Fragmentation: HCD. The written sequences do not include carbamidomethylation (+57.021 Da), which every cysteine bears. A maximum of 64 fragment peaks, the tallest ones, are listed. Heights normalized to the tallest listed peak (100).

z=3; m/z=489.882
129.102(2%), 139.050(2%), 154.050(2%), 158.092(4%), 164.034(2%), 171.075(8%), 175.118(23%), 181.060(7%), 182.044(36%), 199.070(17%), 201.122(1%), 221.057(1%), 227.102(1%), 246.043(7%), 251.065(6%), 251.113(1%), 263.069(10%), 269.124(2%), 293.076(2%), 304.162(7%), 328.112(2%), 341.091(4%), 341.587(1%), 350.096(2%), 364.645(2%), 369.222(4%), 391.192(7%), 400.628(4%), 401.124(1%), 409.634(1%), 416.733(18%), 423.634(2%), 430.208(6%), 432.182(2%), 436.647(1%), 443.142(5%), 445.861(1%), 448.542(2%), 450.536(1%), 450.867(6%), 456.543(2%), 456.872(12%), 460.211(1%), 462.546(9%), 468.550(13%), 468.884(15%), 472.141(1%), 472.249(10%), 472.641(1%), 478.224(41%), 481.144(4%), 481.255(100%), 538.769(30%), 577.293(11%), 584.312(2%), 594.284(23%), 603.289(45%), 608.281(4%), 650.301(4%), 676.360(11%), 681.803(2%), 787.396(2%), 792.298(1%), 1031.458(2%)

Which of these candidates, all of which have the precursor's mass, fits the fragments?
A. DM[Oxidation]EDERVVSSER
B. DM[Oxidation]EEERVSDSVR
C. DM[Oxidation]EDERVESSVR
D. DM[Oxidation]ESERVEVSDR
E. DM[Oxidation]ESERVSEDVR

Option A: DM[Oxidation]EDERVVSSER. Looking at matched b and y ions, we get 11 for A, 4 for B, 9 for C, 5 for D and 5 for E.

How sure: almost certain
Peak labels:
- y1-17, 158.092
- y1, 175.118
- b2-64, 199.070
- b2, 263.069
- y2, 304.162
- b3-64, 328.112
- y3, 391.192
- y7(2+), 416.733
- b4-64, 443.142
- y4-18, 460.211
- p-64(3+), 468.550
- p-64(3+) M+1, 468.884
- y8-18(2+), 472.249
- y4, 478.224
- y8(2+), 481.255
- y9(2+), 538.769
- y5, 577.293
- y10-18(2+), 594.284
- y10(2+), 603.289
- y6, 676.360